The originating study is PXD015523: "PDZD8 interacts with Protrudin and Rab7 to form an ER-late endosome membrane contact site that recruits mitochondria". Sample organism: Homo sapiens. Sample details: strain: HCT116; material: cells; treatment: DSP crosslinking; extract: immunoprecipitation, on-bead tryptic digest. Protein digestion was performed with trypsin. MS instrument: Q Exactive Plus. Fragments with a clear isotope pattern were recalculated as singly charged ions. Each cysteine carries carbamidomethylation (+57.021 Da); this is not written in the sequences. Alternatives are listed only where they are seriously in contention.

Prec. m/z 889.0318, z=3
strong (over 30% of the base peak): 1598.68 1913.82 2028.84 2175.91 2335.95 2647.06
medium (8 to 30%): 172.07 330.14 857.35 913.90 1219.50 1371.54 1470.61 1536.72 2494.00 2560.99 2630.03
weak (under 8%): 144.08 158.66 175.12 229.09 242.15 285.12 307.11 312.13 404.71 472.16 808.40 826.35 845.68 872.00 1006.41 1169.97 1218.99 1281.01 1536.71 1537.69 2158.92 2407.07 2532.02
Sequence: NGGTCFDSLDGAVCQCDSGFRGER, probability 99%
Chemical formula: C105H161N35O41S3
Calculated monoisotopic mass: 2664.0751 Da
Bond coverage: 13 of 23
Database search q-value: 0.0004
Source protein: Protocadherin Fat 1 (FAT1, Q14517)
Species: Homo sapiens
Precursor neutral mass: 2664.074 Da
What each peak is: 175.12 (y1), 808.40 (y7), 404.71 (y7++), 1371.54 (y11), 1470.61 (y12), 1598.68 (y14), 857.35 (y15++), 913.90 (y16++), 1913.82 (y17), 2028.84 (y18), 2175.91 (y19), 2335.95 (y20), 1218.99 (y21++), 2494.00 (y22), 172.07 (b2), 229.09 (b3), 330.14 (b4), 1006.41 (y18-NH3++), 312.13 (b4-H2O), 472.16 (b5-H2O), 144.08 (a2)